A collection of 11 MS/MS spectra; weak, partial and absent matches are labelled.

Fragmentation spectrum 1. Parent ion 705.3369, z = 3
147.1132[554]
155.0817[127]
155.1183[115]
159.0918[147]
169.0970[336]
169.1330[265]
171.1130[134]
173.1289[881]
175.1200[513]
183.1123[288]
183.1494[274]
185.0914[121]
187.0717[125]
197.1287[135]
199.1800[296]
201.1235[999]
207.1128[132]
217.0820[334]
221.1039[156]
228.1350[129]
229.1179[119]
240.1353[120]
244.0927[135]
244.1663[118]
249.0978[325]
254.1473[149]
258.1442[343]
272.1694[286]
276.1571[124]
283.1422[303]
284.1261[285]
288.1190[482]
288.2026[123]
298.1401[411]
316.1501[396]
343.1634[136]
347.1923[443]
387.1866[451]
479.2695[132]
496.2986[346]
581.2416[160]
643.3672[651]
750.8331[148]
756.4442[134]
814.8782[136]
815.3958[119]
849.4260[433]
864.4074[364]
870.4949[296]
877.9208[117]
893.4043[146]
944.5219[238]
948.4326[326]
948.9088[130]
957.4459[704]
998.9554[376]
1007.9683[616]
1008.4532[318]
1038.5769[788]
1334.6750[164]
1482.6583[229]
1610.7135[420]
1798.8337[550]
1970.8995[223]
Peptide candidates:
* VTDAVQDVTNALSNTSIAEK, carrying a calcium ion in place of two protons (+37.947 Da) at an undetermined site [fairly high]
What each peak is:
| m/z | ion |
|---|---|
| 147.11 | y1 |
| 276.16 | y2 |
| 347.19 | y3 |
| 849.43 | y8 |
| 750.83 | y14++ |
| 814.88 | y15++ |
| 864.41 | y16++ |
| 1798.83 | y17 |
| 957.45 | y18++ |
| 1007.97 | y19++ |
| 201.12 | b2 |
| 316.15 | b3 |
| 387.19 | b4 |
| 258.14 | y2-H2O |
| 944.52 | y9-H2O |
| 1482.66 | y14-H2O |
| 1610.71 | y15-H2O |
| 948.43 | y18-H2O++ |
| 998.96 | y19-H2O++ |
| 183.11 | b2-H2O |
| 298.14 | b3-H2O |
| 173.13 | a2 |
| 171.11 | internal AV |
| 187.07 | internal DA |
| 217.08 | internal TD |
| 228.14 | internal VQ |
| 288.12 | internal TDA |

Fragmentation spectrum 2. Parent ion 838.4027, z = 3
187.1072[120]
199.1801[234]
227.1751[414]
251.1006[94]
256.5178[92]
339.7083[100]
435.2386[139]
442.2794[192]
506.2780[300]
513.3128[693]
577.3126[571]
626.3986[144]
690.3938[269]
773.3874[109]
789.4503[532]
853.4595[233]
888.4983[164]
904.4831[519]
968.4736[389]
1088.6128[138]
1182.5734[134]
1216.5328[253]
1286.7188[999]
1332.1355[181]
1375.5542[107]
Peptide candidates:
* TALGPSSGLDSDDIDVDYLAALM(ox)R via the M+2 peak [fairly high]
What each peak is:
| m/z | ion |
|---|---|
| 435.24 | y3 |
| 506.28 | y4 |
| 577.31 | y5 |
| 690.39 | y6 |
| 853.46 | y7 |
| 968.47 | y8 |
| 1182.57 | y10 |
| 1216.53 | b13 |
| 442.28 | y4-CH4SO |
| 513.31 | y5-CH4SO |
| 626.40 | y6-CH4SO |
| 904.48 | y8-CH4SO |

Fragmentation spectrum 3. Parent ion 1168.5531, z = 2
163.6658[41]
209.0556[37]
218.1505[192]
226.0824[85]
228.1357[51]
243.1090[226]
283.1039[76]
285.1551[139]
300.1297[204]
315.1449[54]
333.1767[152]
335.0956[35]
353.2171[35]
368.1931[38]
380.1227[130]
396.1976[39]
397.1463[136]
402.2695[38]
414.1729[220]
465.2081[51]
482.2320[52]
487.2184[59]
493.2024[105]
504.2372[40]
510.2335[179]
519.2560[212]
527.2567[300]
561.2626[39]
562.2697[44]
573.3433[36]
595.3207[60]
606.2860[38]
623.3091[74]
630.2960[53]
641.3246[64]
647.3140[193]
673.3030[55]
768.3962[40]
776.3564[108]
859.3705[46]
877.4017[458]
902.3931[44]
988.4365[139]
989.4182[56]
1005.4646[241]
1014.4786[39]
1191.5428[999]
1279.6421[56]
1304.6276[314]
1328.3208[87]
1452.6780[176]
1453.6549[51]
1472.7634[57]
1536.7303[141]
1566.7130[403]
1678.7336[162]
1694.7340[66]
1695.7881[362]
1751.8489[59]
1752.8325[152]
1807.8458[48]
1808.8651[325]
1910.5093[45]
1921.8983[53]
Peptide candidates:
* NQGNLLQ(deam)DFIWQTEQWDAK via the M+1 peak [fairly high]
What each peak is:
| m/z | ion |
|---|---|
| 218.15 | y2 |
| 333.18 | y3 |
| 519.26 | y4 |
| 647.31 | y5 |
| 776.36 | y6 |
| 877.40 | y7 |
| 1005.46 | y8 |
| 1191.54 | y9 |
| 1304.63 | y10 |
| 1566.71 | y12 |
| 243.11 | b2 |
| 300.13 | b3 |
| 414.17 | b4 |
| 527.26 | b5 |
| 988.44 | y8-NH3 |
| 1678.73 | y13-NH3 |
| 226.08 | b2-NH3 |
| 283.10 | b3-NH3 |
| 397.15 | b4-NH3 |
| 510.23 | b5-NH3 |
| 623.31 | b6-NH3 |
| 228.14 | internal NL |
| 285.16 | internal GNL |
| 315.14 | internal WQ |
| 487.22 | internal QTEQ |
| 562.27 | internal DFIW |

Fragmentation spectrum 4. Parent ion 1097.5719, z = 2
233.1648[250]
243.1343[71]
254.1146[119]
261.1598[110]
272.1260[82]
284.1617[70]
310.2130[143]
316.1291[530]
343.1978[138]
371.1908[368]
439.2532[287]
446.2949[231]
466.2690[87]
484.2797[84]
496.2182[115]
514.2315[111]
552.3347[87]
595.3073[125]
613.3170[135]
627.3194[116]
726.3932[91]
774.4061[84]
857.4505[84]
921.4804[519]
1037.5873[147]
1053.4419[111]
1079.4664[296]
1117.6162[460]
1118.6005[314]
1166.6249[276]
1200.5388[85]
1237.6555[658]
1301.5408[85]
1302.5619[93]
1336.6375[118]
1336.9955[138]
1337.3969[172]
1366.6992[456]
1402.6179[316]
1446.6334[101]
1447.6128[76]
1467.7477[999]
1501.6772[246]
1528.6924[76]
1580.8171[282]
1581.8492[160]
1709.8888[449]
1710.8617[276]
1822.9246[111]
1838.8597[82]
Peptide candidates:
* SSPVIELTEAETEYVVTVVK via the M+1 peak [fairly high]
What each peak is:
| m/z | ion |
|---|---|
| 446.29 | y4 |
| 1037.59 | y9 |
| 1166.62 | y10 |
| 1237.66 | y11 |
| 1366.70 | y12 |
| 1467.75 | y13 |
| 1580.82 | y14 |
| 1709.89 | y15 |
| 272.13 | b3 |
| 371.19 | b4 |
| 484.28 | b5 |
| 613.32 | b6 |
| 726.39 | b7 |
| 254.11 | b3-H2O |
| 466.27 | b5-H2O |
| 595.31 | b6-H2O |
| 343.20 | a4 |
| 243.13 | internal IE |
| 284.16 | internal SPV |
| 310.21 | internal PVI |
| 439.25 | internal PVIE |
| 552.33 | internal PVIEL |

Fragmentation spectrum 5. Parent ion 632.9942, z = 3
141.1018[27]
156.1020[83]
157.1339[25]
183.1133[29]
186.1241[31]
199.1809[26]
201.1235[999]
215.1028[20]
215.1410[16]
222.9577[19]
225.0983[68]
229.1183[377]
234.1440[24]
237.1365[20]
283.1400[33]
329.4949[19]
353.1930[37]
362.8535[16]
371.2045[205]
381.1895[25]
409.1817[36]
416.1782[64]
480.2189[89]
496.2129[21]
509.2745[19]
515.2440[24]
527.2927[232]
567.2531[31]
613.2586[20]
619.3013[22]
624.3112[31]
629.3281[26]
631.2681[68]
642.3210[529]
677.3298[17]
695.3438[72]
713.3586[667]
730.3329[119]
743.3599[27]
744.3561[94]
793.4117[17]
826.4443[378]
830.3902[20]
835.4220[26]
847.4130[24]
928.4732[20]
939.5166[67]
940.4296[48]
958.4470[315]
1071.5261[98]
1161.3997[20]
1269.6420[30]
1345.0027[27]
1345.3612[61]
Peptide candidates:
* DIVDGKDSQILAN(deam)GVHSK [high]
What each peak is:
| m/z | ion |
|---|---|
| 234.14 | y2 |
| 371.20 | y3 |
| 527.29 | y5 |
| 642.32 | y6 |
| 713.36 | y7 |
| 826.44 | y8 |
| 939.52 | y9 |
| 1269.64 | y12 |
| 229.12 | b2 |
| 743.36 | b7 |
| 830.39 | b8 |
| 958.45 | b9 |
| 1071.53 | b10 |
| 353.19 | y3-H2O |
| 624.31 | y6-H2O |
| 695.34 | y7-H2O |
| 940.43 | b9-H2O |
| 677.33 | b13-NH3++ |
| 201.12 | a2 |
| 186.12 | internal GK |
| 215.10 | internal VD |
| 225.10 | internal HS |
| 237.14 | internal VH |
| 381.19 | internal GVHS |
| 409.18 | internal N(deam)GVH |
| 416.18 | internal DGKD |

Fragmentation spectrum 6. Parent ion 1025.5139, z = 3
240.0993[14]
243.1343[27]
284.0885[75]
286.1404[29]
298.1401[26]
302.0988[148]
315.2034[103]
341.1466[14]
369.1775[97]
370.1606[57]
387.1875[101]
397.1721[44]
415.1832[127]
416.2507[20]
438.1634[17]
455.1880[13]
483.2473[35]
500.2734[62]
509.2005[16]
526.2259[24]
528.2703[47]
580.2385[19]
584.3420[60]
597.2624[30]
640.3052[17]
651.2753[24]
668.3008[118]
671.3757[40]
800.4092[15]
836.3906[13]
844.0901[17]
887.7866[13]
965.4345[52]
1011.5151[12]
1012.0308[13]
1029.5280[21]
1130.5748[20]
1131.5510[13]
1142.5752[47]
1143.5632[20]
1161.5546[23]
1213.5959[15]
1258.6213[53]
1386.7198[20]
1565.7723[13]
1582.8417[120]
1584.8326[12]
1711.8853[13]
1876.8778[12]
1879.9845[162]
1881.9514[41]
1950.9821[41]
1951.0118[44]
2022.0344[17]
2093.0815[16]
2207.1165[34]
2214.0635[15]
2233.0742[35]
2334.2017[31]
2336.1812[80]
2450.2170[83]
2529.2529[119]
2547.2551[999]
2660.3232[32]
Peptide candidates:
* EGDILPN(deam)GANAAAPAEPVKQTTQESPATPAK [fairly high]
* EGDILPNGAN(deam)AAAPAEPVKQTTQESPATPAK [very low]
The site of the modification is ambiguous.
What each peak is for the leading candidate:
| m/z | ion |
|---|---|
| 315.20 | y3 |
| 416.25 | y4 |
| 584.34 | y6 |
| 671.38 | y7 |
| 800.41 | y8 |
| 1029.53 | y10 |
| 1130.57 | y11 |
| 1258.62 | y12 |
| 1386.72 | y13 |
| 1582.84 | y15 |
| 1711.89 | y16 |
| 1879.98 | y18 |
| 1951.01 | y19 |
| 2022.03 | y20 |
| 1011.52 | y20++ |
| 2093.08 | y21 |
| 2207.12 | y22 |
| 2450.22 | y25 |
| 2547.26 | y26 |
| 2660.32 | y27 |
| 302.10 | b3 |
| 415.18 | b4 |
| 528.27 | b5 |
| 2529.25 | y26-H2O |
| 284.09 | b3-H2O |
| 397.17 | b4-H2O |
| 965.43 | b10-NH3 |
| 387.19 | a4 |
| 500.27 | a5 |
| 286.14 | internal GDI |
| 298.14 | internal PAE |
| 341.15 | internal PN(deam)GA |
| 369.18 | internal APAE |
| 455.19 | internal PN(deam)GAN |
| 526.23 | internal PN(deam)GANA |

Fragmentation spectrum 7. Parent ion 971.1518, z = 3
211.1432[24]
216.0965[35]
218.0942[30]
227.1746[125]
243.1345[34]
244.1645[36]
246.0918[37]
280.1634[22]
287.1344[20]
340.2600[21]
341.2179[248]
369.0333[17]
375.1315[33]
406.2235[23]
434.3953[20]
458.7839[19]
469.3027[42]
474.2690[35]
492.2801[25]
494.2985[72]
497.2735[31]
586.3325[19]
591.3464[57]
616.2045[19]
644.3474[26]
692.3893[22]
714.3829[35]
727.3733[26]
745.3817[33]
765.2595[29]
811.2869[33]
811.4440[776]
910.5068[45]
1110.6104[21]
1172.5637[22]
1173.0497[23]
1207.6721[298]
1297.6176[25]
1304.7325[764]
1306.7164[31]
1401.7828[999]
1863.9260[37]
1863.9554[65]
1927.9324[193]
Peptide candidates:
* NMESGDMPISQAFTPPPSLVPGATGGVPR via the M+1 peak [fairly high]
What each peak is:
| m/z | ion |
|---|---|
| 586.33 | y6 |
| 714.38 | y8 |
| 811.44 | y9 |
| 406.22 | y9++ |
| 910.51 | y10 |
| 1110.61 | y12 |
| 1207.67 | y13 |
| 1304.73 | y14 |
| 1401.78 | y15 |
| 246.09 | b2 |
| 375.13 | b3 |
| 765.26 | b7 |
| 644.35 | y14-NH3++ |
| 692.39 | y15-H2O++ |
| 616.20 | b6-H2O |
| 218.09 | a2 |
| 211.14 | internal PI |
| 216.10 | internal SQ |
| 287.13 | internal SQA |
| 492.28 | internal PPPSL |
| 494.30 | internal PPSLV |
| 497.27 | internal PISQA |
| 591.35 | internal PPPSLV |

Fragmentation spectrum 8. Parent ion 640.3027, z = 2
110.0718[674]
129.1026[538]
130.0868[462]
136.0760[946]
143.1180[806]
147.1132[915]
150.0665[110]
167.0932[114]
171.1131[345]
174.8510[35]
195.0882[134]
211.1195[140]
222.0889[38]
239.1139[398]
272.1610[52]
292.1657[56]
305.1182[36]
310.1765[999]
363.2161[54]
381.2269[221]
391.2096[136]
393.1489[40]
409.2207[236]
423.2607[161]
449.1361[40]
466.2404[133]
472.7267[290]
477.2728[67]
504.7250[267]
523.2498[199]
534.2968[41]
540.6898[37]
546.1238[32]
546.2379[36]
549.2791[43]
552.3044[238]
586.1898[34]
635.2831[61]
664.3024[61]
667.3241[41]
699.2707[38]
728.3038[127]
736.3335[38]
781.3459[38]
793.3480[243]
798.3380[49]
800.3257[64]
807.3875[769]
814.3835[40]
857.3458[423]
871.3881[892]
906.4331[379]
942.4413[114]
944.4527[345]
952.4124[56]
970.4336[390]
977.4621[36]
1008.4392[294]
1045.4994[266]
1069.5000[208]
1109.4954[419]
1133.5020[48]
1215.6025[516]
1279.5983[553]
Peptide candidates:
* GITHGM(ox)DELYK [high]
What each peak is:
| m/z | ion |
|---|---|
| 147.11 | y1 |
| 310.18 | y2 |
| 423.26 | y3 |
| 552.30 | y4 |
| 667.32 | y5 |
| 871.39 | y7 |
| 1008.44 | y8 |
| 504.73 | y8++ |
| 1109.50 | y9 |
| 171.11 | b2 |
| 272.16 | b3 |
| 409.22 | b4 |
| 466.24 | b5 |
| 728.30 | b7 |
| 857.35 | b8 |
| 970.43 | b9 |
| 1133.50 | b10 |
| 129.10 | y1-H2O |
| 130.09 | y1-NH3 |
| 292.17 | y2-H2O |
| 534.30 | y4-H2O |
| 807.39 | y7-CH4SO |
| 944.45 | y8-CH4SO |
| 472.73 | y8-CH4SO++ |
| 1045.50 | y9-CH4SO |
| 391.21 | b4-H2O |
| 549.28 | b6-CH4SO |
| 664.30 | b7-CH4SO |
| 793.35 | b8-CH4SO |
| 906.43 | b9-CH4SO |
| 952.41 | b9-H2O |
| 1069.50 | b10-CH4SO |
| 143.12 | a2 |
| 381.23 | a4 |
| 942.44 | a9 |
| 1279.60 | precursor |
| 167.09 | internal HG-CO |
| 195.09 | internal HG |
| 211.12 | internal TH-CO |
| 239.11 | internal TH |
| 449.14 | internal GM(ox)DE |
| 110.07 | Imm-H |
| 136.08 | Imm-Y |

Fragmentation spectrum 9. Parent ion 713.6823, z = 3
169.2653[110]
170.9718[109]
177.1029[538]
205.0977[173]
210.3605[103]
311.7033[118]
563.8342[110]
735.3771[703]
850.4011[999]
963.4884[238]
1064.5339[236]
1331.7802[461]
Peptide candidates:
* LPMPDDAIAAMREVGQPNGR via the M+1 peak [very low]
* LPMPDDAIAAMREVGQPN(deam)GR [very low]
Either deamidation, or the instrument picked a heavier isotope.
What each peak is for the leading candidate:
| m/z | ion |
|---|---|
| 735.38 | y14++ |
| 850.40 | y16++ |

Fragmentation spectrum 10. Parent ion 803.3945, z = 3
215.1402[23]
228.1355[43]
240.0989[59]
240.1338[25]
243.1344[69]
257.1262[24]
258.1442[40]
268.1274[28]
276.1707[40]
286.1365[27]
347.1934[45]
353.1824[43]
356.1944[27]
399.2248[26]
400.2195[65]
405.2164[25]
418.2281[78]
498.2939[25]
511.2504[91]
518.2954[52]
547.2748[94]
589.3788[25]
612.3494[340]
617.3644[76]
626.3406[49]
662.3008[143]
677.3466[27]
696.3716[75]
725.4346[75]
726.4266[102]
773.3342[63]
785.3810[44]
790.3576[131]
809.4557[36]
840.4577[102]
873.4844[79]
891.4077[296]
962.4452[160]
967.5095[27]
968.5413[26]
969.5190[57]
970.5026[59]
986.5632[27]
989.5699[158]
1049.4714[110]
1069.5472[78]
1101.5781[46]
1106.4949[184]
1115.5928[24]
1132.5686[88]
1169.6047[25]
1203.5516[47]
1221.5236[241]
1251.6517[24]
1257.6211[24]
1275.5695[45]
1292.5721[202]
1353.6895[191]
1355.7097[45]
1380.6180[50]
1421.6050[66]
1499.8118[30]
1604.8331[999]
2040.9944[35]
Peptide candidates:
* FKELVQQLEAN(deam)GSATQDEAAEK via the M+1 peak [fairly high]
What each peak is:
| m/z | ion |
|---|---|
| 347.19 | y3 |
| 418.23 | y4 |
| 547.27 | y5 |
| 662.30 | y6 |
| 790.36 | y7 |
| 891.41 | y8 |
| 962.45 | y9 |
| 1049.47 | y10 |
| 1106.49 | y11 |
| 1221.52 | y12 |
| 1292.57 | y13 |
| 1421.61 | y14 |
| 276.17 | b2 |
| 405.22 | b3 |
| 518.30 | b4 |
| 617.36 | b5 |
| 873.48 | b7 |
| 986.56 | b8 |
| 258.14 | y2-H2O |
| 400.22 | y4-H2O |
| 773.33 | y7-NH3 |
| 1169.60 | b10-NH3 |
| 215.14 | internal EL-CO |
| 228.14 | internal VQ |
| 243.13 | internal EL |
| 257.13 | internal QQ |
| 356.19 | internal VQQ |

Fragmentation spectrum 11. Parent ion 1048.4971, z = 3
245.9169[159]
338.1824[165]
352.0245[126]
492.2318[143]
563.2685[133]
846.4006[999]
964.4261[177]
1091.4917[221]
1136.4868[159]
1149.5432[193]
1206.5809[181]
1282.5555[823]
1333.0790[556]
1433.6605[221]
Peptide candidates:
* VTHINYAFANIQDDGTVFSSDPWADTEK via the M+2 peak [low]
What each peak is:
| m/z | ion |
|---|---|
| 492.23 | y4 |
| 563.27 | y5 |
| 846.40 | y7 |
| 1282.56 | y11 |
| 338.18 | b3 |
| 1433.66 | b26++ |

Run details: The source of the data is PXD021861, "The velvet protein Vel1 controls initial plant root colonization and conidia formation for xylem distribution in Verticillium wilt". The sample originates from Verticillium dahliae JR2. Mycelium grown 72 h in potato dextrose medium; lysate GFP-Trap pull-down, glycine elution, chloroform-methanol precipitation, RapiGest, trypsin digestion, StageTip cleanup; nanoLC on PepMap C18 50 cm column, Q Exactive HF, HCD, label-free quantification. Cleaved with trypsin. MS instrument: Q Exactive HF. The software merged each recognised isotope cluster into one peak at charge 1.